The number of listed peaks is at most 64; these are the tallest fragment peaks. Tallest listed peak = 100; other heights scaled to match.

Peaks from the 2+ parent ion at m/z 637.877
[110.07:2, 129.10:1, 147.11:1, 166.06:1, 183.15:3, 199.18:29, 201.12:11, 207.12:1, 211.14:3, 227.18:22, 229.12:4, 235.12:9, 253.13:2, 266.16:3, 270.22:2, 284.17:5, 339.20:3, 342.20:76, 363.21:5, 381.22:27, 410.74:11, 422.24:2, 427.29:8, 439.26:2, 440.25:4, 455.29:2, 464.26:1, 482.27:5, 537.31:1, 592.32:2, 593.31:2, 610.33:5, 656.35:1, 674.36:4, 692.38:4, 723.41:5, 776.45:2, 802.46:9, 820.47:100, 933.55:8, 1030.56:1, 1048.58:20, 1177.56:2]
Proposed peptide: LLDIPLQTPHK (confidence 0.99)
Modifications: none; Elemental formula: C59H99N15O16; Share of listed intensity explained: 97%; Order not shown by the fragments: none
Assigned peaks:
- 110.07: immonium H
- 129.10: y1-H2O
- 147.11: y1
- 183.15: internal-IP-CO
- 199.18: a2
- 201.12: internal-LD-CO
- 207.12: internal-PH-CO
- 211.14: internal-IP
- 227.18: b2
- 229.12: internal-LD
- 235.12: internal-PH
- 266.16: y2-H2O
- 284.17: y2
- 339.20: internal-PLQ
- 342.20: b3
- 363.21: y3-H2O
- 381.22: y3
- 410.74: y7++
- 427.29: a4
- 439.26: internal-LDIP
- 440.25: internal-PLQT
- 455.29: b4
- 464.26: y4-H2O
- 482.27: y4
- 537.31: internal-PLQTP
- 592.32: y5-H2O
- 593.31: y5-NH3
- 610.33: y5
- 674.36: internal-PLQTPH
- 723.41: y6
- 776.45: b7-NH3
- 802.46: y7-H2O
- 820.47: y7
- 933.55: y8
- 1030.56: y9-H2O
- 1048.58: y9

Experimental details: Sample species: Homo sapiens. Frag. method: HCD.